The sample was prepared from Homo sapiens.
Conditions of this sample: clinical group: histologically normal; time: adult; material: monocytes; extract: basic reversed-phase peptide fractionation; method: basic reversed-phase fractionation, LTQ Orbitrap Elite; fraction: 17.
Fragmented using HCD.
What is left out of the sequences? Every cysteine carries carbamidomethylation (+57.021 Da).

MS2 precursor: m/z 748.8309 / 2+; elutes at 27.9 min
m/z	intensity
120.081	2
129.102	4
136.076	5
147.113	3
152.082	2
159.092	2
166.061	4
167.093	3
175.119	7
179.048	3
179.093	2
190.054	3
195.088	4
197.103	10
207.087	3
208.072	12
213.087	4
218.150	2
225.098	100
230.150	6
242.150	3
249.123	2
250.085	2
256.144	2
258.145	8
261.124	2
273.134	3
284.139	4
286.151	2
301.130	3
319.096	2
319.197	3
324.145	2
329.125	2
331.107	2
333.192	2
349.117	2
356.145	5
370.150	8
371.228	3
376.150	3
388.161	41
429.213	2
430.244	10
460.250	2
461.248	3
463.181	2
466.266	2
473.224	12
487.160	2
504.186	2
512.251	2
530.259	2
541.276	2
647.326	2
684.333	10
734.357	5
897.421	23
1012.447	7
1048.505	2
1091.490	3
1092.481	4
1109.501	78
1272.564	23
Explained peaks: 136.076 = immonium Y; 159.092 = immonium W; 175.119 = y1; 197.103 = a2; 207.087 = b2-18; 213.087 = internal PD; 225.098 = b2; 261.124 = internal YP; 273.134 = internal HY-28; 286.151 = y2-17; 301.130 = internal HY; 370.150 = b3-18; 376.150 = internal YPD; 388.161 = b3; 461.248 = y4; 463.181 = internal PDYS; 647.326 = y5; 734.357 = y6; 897.421 = y7; 1012.447 = y8; 1091.490 = y9-18; 1092.481 = y9-17; 1109.501 = y9; 1272.564 = y10
Proposed peptide: SHYPDYSWSAQR (confidence 99%)
Elemental formula: C67H89N19O21 | Explained intensity: 71% | Backbone bonds with an ion: 8 of 11 | Protein match: Cyclin-G-associated kinase (GAK, O14976) | Protein's organism: Homo sapiens | Neutral mass: 1495.647 Da | Order not shown by the fragments: S1-H2, S9-Q11